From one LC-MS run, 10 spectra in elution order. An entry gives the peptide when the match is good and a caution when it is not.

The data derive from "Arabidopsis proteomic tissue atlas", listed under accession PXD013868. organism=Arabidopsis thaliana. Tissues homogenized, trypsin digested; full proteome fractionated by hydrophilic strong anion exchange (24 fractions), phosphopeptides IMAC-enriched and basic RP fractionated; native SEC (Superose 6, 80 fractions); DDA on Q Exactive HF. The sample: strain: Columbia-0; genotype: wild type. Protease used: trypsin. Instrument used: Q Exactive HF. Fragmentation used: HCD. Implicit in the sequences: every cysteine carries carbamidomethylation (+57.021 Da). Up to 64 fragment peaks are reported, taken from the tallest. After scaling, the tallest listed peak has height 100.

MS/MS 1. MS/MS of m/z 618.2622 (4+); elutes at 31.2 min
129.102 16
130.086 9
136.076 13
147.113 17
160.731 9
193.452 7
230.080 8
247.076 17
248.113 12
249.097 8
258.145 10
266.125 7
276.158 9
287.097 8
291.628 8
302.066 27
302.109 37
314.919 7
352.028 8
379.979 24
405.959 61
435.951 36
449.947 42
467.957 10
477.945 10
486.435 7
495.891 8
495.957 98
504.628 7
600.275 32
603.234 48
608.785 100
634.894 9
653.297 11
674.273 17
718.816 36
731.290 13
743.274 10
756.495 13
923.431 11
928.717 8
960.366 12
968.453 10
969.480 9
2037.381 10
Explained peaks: y1 +K 147.113, y11^2+ 653.297, y12^2+ +M 718.816, b5 603.234, b6 +A 674.273, b7 +G 731.290, b9 +ND 960.366, y1-18 129.102, y1-17 130.086
Best candidate: DRSEDAGNDAMDVDDEQQSNKK with an M+3 precursor
Confidence: 90%
Not ruled out: nothing close
Chemical formula: C94H151N31O45S; Monoisotopic mass: 2466.0201 Da; Measured neutral mass: 2469.020 Da (M+3 peak)

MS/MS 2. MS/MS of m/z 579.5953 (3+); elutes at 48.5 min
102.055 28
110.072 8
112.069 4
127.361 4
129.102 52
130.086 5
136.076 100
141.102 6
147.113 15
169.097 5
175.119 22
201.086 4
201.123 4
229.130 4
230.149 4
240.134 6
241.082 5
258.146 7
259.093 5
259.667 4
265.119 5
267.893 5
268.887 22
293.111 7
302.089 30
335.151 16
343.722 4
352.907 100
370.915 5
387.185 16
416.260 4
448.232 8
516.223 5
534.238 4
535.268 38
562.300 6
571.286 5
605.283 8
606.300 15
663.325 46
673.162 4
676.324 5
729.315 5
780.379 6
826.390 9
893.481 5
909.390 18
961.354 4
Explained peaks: y1 +R 175.119, y2 +C 335.151, y3 +I 448.232, y4 +S 535.268, y5 +A 606.300, y6 +G 663.325, y7 +Y 826.390, b2 +TK 230.149, b7 909.390, int. KEE 387.185, immonium E 102.055, immonium Y 136.076
Best candidate: TKEEYEEYGASICR with an M+2 precursor
Confidence: 99%
Not ruled out: nothing close
Chemical formula: C73H111N19O28S; Monoisotopic mass: 1733.7567 Da; Measured neutral mass: 1735.764 Da (M+2 peak)

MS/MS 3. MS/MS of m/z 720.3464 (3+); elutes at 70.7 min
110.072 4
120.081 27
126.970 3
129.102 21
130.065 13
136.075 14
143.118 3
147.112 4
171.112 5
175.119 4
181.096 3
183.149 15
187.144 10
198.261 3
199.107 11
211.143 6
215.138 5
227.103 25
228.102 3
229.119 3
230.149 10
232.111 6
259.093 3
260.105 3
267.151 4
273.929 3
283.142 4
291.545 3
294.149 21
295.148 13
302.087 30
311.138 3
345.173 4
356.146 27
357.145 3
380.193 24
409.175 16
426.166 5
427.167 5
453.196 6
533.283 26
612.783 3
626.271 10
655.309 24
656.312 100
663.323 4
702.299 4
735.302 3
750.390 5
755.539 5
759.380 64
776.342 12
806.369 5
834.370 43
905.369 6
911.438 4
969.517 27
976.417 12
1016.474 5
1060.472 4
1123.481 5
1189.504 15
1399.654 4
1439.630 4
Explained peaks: y1 +R 175.119, y4 +PFN 533.283, y6 +PE 759.380, y6^2+ 380.193, y8 +PL 969.517, b7 735.302, b8 +V 834.370, b10 +PE 1060.472, b11 +E 1189.504, b13 +PL 1399.654, b8-17^2+ 409.175, int. PQG 283.142, int. PEE 356.146, int. PEEP 453.196, immonium H 110.072, immonium F 120.081
Best candidate: AHPQGDEVPEEPLPEPFNR with an M+1 precursor
Confidence: 90%
Not ruled out: nothing close
Chemical formula: C95H140N26O32; Monoisotopic mass: 2157.0127 Da; Measured neutral mass: 2158.017 Da (M+1 peak)

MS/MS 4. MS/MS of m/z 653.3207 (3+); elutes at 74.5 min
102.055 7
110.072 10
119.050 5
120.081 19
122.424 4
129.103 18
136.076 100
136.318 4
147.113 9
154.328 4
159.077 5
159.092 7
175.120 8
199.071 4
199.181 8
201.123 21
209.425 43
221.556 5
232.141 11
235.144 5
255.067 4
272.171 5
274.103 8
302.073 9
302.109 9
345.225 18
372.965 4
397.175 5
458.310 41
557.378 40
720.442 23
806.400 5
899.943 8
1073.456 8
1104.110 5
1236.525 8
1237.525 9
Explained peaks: y1 +R 175.120, y2 +G 232.141, y3 +L 345.225, y4 +I 458.310, y5 +V 557.378, y6 +Y 720.442, b2 +TG 159.077, b3 +D 274.103, b11 1073.456, b12 +Y 1236.525, immonium E 102.055, immonium Y 136.076, b12 isotope 1237.525
Best candidate: TGDAGRVDEDGYYVILGR with an M+2 precursor
Confidence: 99%
Not ruled out: nothing close
Chemical formula: C84H130N24O30; Monoisotopic mass: 1954.9385 Da; Measured neutral mass: 1956.940 Da (M+2 peak)

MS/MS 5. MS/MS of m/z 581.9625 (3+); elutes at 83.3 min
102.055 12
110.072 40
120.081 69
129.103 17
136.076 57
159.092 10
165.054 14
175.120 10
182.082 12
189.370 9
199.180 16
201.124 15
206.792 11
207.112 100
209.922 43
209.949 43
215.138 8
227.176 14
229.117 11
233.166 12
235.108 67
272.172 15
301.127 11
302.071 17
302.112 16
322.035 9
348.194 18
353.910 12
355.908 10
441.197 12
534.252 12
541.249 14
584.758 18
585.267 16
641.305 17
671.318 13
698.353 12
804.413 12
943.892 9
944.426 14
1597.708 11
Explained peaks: y1 +R 175.120, y2 +P 272.172, y4 +MM 534.252, y5 +H 671.318, y7 +CL 944.426, y8^2+ +H 541.249, y9^2+ +S 584.758, y10^2+ +L 641.305, b2 +SF 235.108, b3 +I 348.194, a2 207.112, int. IL-28 199.180, int. LS 201.124, int. IL 227.176, immonium H 110.072, immonium F 120.081
Best candidate: SFILLSHCLHMMPR with an M+2 precursor
Confidence: 99%
Not ruled out: nothing close
Chemical formula: C77H124N22O18S3; Monoisotopic mass: 1740.8626 Da; Measured neutral mass: 1742.866 Da (M+2 peak)

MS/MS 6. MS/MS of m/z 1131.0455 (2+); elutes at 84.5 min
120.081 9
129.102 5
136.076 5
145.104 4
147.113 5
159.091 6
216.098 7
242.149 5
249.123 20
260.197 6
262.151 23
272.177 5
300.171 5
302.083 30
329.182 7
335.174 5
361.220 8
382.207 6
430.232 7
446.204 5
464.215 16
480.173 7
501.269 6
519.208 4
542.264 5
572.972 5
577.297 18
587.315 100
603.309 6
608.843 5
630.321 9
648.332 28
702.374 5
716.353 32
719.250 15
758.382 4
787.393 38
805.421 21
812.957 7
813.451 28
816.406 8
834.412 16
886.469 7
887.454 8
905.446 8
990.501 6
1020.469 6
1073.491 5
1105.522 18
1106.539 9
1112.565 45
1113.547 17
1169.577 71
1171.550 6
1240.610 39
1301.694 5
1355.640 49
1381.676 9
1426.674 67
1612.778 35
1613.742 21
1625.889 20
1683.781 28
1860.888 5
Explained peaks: y2 +SR 262.151, y3 +V 361.220, y5 +PE 587.315, y6 +E 716.353, y7 +A 787.393, y8 +V 886.469, y10 +PE 1112.565, y11 +G 1169.577, y12 +A 1240.610, y13 +D 1355.640, y14 +A 1426.674, y15 +W 1612.778, y16 +A 1683.781, b2 +FT 249.123, b4 +SQ 464.215, b5 +L 577.297, b6 +A 648.332, b7 +W 834.412, b8 +A 905.446, b9 +D 1020.469, b4-18 446.204, b6-18 630.321, b7-18 816.406, b8-18 887.454, b10-18 1073.491, int. SQ 216.098, int. QL 242.149, int. SQL 329.182, int. TSQL 430.232, immonium F 120.081, immonium W 159.091
Best candidate: FTSQLAWADAGPEVAEPEVSR with an M+1 precursor
Confidence: 99%
Not ruled out: nothing close
Chemical formula: C100H150N26O34; Monoisotopic mass: 2259.0808 Da; Measured neutral mass: 2260.076 Da (M+1 peak)

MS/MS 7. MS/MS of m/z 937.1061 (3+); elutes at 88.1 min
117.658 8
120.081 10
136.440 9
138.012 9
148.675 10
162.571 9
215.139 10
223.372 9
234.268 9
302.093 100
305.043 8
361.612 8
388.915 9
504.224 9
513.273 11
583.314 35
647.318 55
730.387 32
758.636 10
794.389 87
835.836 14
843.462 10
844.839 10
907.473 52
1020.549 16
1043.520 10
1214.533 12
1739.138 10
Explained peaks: y5 647.318, y6 +F 794.389, y7 +I 907.473, y8 +L 1020.549, b2 +LT 215.139, b16^2+ 844.839, y6-64 730.387, b16-18^2+ 835.836, immonium F 120.081
Best candidate: LTICEGHDGTETSN[Deamidated]GDVLIFPDM[Oxidation]IR with an M+2 precursor
Confidence: 70%
Not ruled out: LTICEGHDGTETSNGDVLIFPDM[Oxidation]IR with an M+3 precursor - 20%
Measured neutral mass: 2808.296 Da (M+2 peak)

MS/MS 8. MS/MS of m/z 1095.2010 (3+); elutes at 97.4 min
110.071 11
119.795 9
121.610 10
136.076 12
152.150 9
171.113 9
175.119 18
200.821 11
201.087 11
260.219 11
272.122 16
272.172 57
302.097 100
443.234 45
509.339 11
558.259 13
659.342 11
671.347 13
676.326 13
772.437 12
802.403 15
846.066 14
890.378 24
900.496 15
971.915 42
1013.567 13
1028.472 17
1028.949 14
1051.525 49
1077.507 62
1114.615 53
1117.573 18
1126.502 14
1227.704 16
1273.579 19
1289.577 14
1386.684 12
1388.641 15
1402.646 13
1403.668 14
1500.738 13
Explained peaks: y5 659.342, y6 +L 772.437, y7 +Q 900.496, y8 +L 1013.567, y9 +T 1114.615, y10 +I 1227.704, b16^2+ 890.378, b17^2+ +Y 971.915, b18^2+ +L 1028.472, b20-18^2+ 1126.502, immonium H 110.071, immonium Y 136.076
Best candidate: DM[Oxidation]LSHSHIGDQAQDLDYLITLQLQQQQK with an M+1 precursor
Confidence: 85%
Not ruled out: something else - 15%
Chemical formula: C140H224N40O49S; Monoisotopic mass: 3281.5987 Da; Measured neutral mass: 3282.581 Da (M+1 peak)

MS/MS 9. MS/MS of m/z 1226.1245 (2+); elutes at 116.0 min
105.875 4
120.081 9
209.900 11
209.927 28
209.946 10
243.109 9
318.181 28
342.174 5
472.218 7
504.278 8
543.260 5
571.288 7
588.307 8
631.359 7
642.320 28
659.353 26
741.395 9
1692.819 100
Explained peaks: y4 504.278, y14 1692.819, b3 +AVF 318.181, b6 +VNG 588.307, b7 +A 659.353, b6-17 571.288, b7-17 642.320, b8-17 741.395, a7 631.359, int. NGA 243.109, immonium F 120.081
Best candidate: AVFVNGAVPSNYAEEVLWETVR with an M+1 precursor
Confidence: 60%
Not ruled out: something else - 40%
Measured neutral mass: 2450.234 Da (M+1 peak)

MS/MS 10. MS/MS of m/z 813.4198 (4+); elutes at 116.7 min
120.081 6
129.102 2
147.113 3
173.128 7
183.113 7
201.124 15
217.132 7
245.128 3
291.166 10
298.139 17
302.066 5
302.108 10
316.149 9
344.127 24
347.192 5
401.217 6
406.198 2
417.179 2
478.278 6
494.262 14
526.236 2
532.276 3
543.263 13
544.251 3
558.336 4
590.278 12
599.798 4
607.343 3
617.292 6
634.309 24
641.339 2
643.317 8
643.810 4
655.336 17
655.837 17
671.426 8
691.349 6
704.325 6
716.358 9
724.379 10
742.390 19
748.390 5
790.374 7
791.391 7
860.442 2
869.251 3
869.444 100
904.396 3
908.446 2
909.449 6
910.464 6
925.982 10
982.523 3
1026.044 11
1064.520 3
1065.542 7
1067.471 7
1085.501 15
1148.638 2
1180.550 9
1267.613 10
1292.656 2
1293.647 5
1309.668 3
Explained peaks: y1 +K 147.113, y3 +SG 291.166, y4 +D 406.198, y6 +PS 590.278, y7 +N 704.325, y8^2+ +E 417.179, y9 +A 904.396, y10 +Y 1067.471, y11 +I 1180.550, y12 +L 1293.647, y16^2+ 869.444, y17^2+ +L 925.982, y18^2+ +L 982.523, y19^2+ +S 1026.044, b5 478.278, b6 +Y 641.339, b7 +T 742.390, b10 +PMD 1085.501, b10^2+ 543.263, b11^2+ +I 599.798, b12^2+ +S 643.317, y1-18 129.102, y16-18^2+ 860.442, b7-18 724.379, b12-18 1267.613, b12-18^2+ 634.309, int. IS-28 173.128, int. IS-18 183.113, int. IS 201.124, int. DIS-18 298.139, int. DIS 316.149, int. PMD 344.127, int. PPLHL 558.336, int. PPLHLI 671.426
Best candidate: LGHGIYTPMDISLLPPLHLIYAENPSDSGK with an M+2 precursor
Confidence: 99%
Not ruled out: nothing close
Chemical formula: C148H230N36O44S; Monoisotopic mass: 3247.6587 Da; Measured neutral mass: 3249.650 Da (M+2 peak)